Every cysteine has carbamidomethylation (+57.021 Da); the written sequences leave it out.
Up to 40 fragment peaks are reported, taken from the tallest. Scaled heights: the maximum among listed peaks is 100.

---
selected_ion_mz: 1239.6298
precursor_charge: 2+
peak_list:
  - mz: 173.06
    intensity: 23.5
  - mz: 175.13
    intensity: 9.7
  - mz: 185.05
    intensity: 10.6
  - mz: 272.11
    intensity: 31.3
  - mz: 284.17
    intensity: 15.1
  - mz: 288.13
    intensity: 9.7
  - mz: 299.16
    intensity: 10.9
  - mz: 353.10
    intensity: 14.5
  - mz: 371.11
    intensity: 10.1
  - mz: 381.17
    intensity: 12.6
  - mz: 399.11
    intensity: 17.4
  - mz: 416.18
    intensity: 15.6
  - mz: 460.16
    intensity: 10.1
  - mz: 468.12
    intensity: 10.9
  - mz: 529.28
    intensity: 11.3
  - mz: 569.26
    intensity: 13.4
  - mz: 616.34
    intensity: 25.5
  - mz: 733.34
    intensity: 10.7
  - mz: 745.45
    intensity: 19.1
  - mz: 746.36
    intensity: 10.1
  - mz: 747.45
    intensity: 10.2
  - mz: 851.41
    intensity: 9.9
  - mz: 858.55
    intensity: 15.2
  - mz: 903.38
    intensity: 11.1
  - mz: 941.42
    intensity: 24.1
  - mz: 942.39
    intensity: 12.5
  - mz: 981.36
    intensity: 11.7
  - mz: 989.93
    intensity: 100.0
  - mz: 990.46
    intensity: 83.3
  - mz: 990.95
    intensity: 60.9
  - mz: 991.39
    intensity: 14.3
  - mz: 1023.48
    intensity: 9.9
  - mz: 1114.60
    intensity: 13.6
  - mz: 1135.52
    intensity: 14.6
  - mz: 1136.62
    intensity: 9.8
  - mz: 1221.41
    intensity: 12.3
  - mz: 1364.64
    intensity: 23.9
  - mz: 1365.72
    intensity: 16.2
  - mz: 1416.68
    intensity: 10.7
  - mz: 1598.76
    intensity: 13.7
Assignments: 173.06 [b2+] | 175.13 [y1+] | 272.11 [b3+] | 288.13 [y2+] | 399.11 [y3-NH3+] | 416.18 [y3+] | 529.28 [y4+] | 569.26 [a6+] | 616.34 [y5+] | 733.34 [b8-H2O+] | 745.45 [y6+] | 746.36 [y6+ M+1] | 747.45 [y12-H2O++] | 858.55 [y7+] | 941.42 [y16++] | 989.93 [y17++] | 1114.60 [b11+] | 1135.52 [y9+] | 1136.62 [y9+ M+1] | 1364.64 [y11+] | 1365.72 [y11+ M+1] | 1598.76 [y13+]
Interpretation: TAVIDPPGESFTQNYLESLQLR, confident
Modifications: none
Elemental formula: C110H172N28O37
Precursor mass error: +0.5 ppm
Intensity explained: 57%
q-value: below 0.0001
Species: Trichodesmium erythraeum
Measured neutral mass: 2477.245 Da
Order taken from the database: T1-A2, I4-D5, P7-E9, S10-F11, T12-Q13, N14-Y15

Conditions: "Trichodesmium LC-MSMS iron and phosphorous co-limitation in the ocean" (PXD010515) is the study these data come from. Origin (species): Trichodesmium erythraeum IMS101. Conditions of this sample: strain: IMS101. Digestion of the proteins employed trypsin. Measured on Orbitrap Fusion. Fragment tolerance: 0.5 m/z.